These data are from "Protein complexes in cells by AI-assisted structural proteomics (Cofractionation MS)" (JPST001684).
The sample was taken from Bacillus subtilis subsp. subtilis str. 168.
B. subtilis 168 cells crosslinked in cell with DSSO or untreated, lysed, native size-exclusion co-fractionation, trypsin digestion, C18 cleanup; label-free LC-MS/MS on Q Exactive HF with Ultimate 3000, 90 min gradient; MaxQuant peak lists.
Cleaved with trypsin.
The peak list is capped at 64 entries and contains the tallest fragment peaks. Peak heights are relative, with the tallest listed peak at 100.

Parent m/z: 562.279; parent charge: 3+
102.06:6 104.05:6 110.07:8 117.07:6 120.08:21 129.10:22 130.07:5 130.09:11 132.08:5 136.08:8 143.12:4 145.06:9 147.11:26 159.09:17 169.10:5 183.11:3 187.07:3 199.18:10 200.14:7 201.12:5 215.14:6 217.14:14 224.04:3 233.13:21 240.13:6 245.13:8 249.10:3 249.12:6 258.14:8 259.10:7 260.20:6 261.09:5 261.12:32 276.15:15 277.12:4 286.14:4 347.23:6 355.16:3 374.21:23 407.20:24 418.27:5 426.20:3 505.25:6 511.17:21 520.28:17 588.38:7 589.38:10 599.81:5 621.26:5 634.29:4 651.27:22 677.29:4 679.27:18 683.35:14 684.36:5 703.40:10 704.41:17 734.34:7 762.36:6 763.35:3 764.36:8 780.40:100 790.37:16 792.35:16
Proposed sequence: SGNIDPALIPYIMEK with an aluminium ion in place of three protons (+23.958 Da); the site is not settled [fairly high, 90%]
Species: Bacillus subtilis
Interpreted peaks: 147.11 y1+, 276.15 y2+, 407.20 y3+, 520.28 y4+, 683.35 y5+, 780.40 y6+, 145.06 b2+, 259.10 b3+, 511.17 b5+, 679.27 b7+, 792.35 b8+, 129.10 y1-H2O+, 130.09 y1-NH3+, 258.14 y2-H2O+, 355.16 b4-NH3+, 117.07 a2+, 651.27 a7+, 764.36 a8+, 169.10 internal-PA, 217.14 internal-IM-CO, 233.13 internal-PY-CO, 245.13 internal-IM, 261.09 internal-ME, 261.12 internal-PY, 374.21 internal-IPY, 505.25 internal-PYIM, 634.29 internal-PYIME, 102.06 imm(E), 104.05 imm(M), 136.08 imm(Y)